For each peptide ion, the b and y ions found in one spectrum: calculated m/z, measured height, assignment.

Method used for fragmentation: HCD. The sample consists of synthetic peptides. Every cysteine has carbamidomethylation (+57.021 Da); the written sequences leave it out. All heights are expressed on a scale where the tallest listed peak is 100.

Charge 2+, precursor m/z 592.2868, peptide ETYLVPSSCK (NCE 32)
578.260 | 100 y5
677.329 | 25 y6
394.161 | 14 b3
790.413 | 10 y7
953.476 | 8 y8
481.208 | 7 y4
231.098 | 6 b2
307.143 | 6 y2
507.245 | 5 b4
147.113 | 2 y1
289.634 | 2 y5++

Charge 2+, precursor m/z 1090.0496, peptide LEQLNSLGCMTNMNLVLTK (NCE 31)
1381.664 | 100 y12
371.193 | 78 b3
361.245 | 41 y3
248.160 | 35 y2
1494.748 | 29 y13
243.134 | 28 b2
460.313 | 25 y4
1033.571 | 25 y9
1164.612 | 22 y10
1581.780 | 22 y14
1324.642 | 21 y11
484.277 | 20 b4
1695.823 | 19 y15
685.352 | 18 b6
687.440 | 17 y6
932.523 | 17 y8
147.113 | 9 y1
573.397 | 9 y5
818.480 | 8 y7

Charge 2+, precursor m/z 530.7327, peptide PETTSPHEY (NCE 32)
227.103 | 100 b2
545.235 | 98 y4
834.363 | 94 y7
963.405 | 59 y8
375.674 | 51 b7++
448.183 | 44 y3
440.196 | 39 b8++
733.315 | 27 y6
632.267 | 23 y5
328.150 | 21 b3
182.081 | 16 y1
516.230 | 15 b5
613.283 | 15 b6
750.342 | 10 b7
367.161 | 5 y6++
311.124 | 4 y2
429.198 | 3 b4
879.384 | 2 b8

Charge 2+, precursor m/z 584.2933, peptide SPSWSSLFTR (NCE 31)
710.383 | 100 y6
983.495 | 76 y8
896.462 | 51 y7
185.092 | 39 b2
540.777 | 33 y9++
623.351 | 29 y5
272.124 | 19 b3
175.119 | 17 y1
423.235 | 11 y3
536.319 | 10 y4
276.167 | 5 y2
458.203 | 5 b4
448.735 | 4 y7++
1080.547 | 3 y9

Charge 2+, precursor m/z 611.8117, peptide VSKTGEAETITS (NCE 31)
207.098 | 100 y2
903.442 | 63 b9
1016.526 | 41 b10
559.290 | 26 b11++
802.394 | 25 b8
452.225 | 21 b9++
550.272 | 19 y5
602.314 | 13 b6
187.108 | 12 b2
621.309 | 9 y6
673.352 | 9 b7
1036.516 | 7 y10
106.050 | 6 y1
320.182 | 5 y3

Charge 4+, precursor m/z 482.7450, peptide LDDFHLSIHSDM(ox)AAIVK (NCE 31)
147.113 | 100 y1
605.630 | 93 y16+++
246.181 | 57 y2
850.434 | 46 y8
650.850 | 43 y12++
479.922 | 33 y13+++
494.250 | 33 y9++
628.273 | 31 b5
528.945 | 30 y14+++
719.380 | 29 y13++
594.308 | 27 y11++
749.835 | 26 b13++
714.317 | 25 b12++
567.287 | 23 y15+++
648.375 | 20 y6
229.118 | 19 b2
785.354 | 16 b14++
828.389 | 16 b7
640.799 | 14 b11++
763.402 | 14 y7
359.265 | 12 y3
476.547 | 12 b12+++
501.340 | 12 y5
430.302 | 9 y4
425.721 | 8 y8++
987.493 | 8 y9
344.145 | 7 b3
741.357 | 7 b6
1187.609 | 5 y11
382.205 | 4 y7++
550.792 | 4 y10++
792.914 | 4 y14++

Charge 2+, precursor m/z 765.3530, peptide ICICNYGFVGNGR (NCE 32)
274.122 | 100 b2
706.363 | 84 y7
1143.500 | 81 y10
1256.584 | 56 y11
983.469 | 48 y9
403.205 | 41 y4
869.426 | 36 y8
502.273 | 24 y5
649.342 | 14 y6
387.206 | 12 b3
232.140 | 7 y2
175.119 | 6 y1
1416.615 | 5 y12
346.183 | 4 y3
547.237 | 3 b4
824.343 | 2 b6
572.254 | 1 y10++
661.280 | 1 b5

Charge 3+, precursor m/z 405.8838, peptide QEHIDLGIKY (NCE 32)
310.176 | 100 y2
480.282 | 36 y4
182.081 | 25 y1
395.167 | 21 b3
423.260 | 11 y3
593.366 | 8 y5
623.278 | 8 b5
708.393 | 8 y6
508.251 | 3 b4
517.785 | 3 b9++
793.384 | 3 b7
312.143 | 2 b5++

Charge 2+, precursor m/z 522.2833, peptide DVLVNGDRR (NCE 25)
331.220 | 100 y2
464.770 | 86 y8++
328.187 | 35 b3
713.346 | 31 b7
427.255 | 23 b4
175.119 | 21 y1
415.236 | 20 y7++
215.103 | 18 b2
617.311 | 11 y5
869.448 | 9 b8
358.694 | 6 y6++
598.320 | 4 b6
716.380 | 4 y6
503.268 | 3 y4

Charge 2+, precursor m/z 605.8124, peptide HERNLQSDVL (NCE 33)
490.731 | 100 b8++
980.454 | 28 b8
389.701 | 17 b6++
540.265 | 8 b9++
433.217 | 7 b7++
778.395 | 7 b6
650.337 | 5 b5
231.170 | 4 y2
1073.559 | 4 y9
132.102 | 3 y1
267.109 | 3 b2
944.516 | 3 y8
325.672 | 2 b5++
537.253 | 2 b4
1079.523 | 2 b9
865.427 | 1 b7

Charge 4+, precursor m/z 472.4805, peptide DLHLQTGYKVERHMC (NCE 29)
179.048 | 100 y1
553.601 | 61 y13+++
640.797 | 42 y10++
590.273 | 38 y9++
366.177 | 30 b3
480.231 | 18 y7++
561.763 | 16 y8++
526.611 | 15 b13+++
479.261 | 14 b4
607.320 | 14 b5
831.360 | 14 y6
310.089 | 11 y2
570.291 | 10 b14+++
732.292 | 9 y5
229.118 | 8 b2
416.184 | 7 y6++
761.369 | 6 y12++
393.851 | 5 y9+++
427.534 | 5 y10+++
704.827 | 5 y11++
302.128 | 4 y4++
507.915 | 4 y12+++
603.249 | 4 y4
789.413 | 4 b13++
304.164 | 3 b5++
447.148 | 2 y3

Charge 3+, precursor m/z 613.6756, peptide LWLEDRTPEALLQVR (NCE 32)
770.428 | 100 y13++
713.886 | 26 y12++
863.468 | 20 y14++
649.365 | 14 y11++
300.171 | 13 b2
591.851 | 8 y10++
515.330 | 4 y4
699.451 | 4 y6
925.547 | 4 y8
628.414 | 3 y5
175.119 | 2 y1
402.246 | 2 y3
1026.594 | 2 y9
463.277 | 1 y8++
828.494 | 1 y7